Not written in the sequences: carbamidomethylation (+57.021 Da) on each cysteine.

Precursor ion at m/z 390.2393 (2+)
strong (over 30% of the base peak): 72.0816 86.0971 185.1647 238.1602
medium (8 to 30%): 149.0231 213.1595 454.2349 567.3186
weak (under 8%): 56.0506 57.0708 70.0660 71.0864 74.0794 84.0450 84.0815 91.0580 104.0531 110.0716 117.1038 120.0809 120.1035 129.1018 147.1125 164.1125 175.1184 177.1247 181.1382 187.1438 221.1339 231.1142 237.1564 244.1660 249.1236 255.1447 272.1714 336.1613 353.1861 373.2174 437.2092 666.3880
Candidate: VLSELGR[Label:13C(6)]
Confidence: 80%
Other possibilities: none of these (20%)
Interpreted peaks: 181.1382 = y1, 238.1602 = y2, 567.3186 = y5, 213.1595 = b2, 164.1125 = y1-NH3, 221.1339 = y2-NH3, 185.1647 = a2, 72.0816 = immonium V, 84.0450 = immonium E-H2O, 86.0971 = immonium L/I

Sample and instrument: This sample is of Homo sapiens origin. The proteins underwent trypsin digestion. The peptides were measured on LTQ Orbitrap Velos.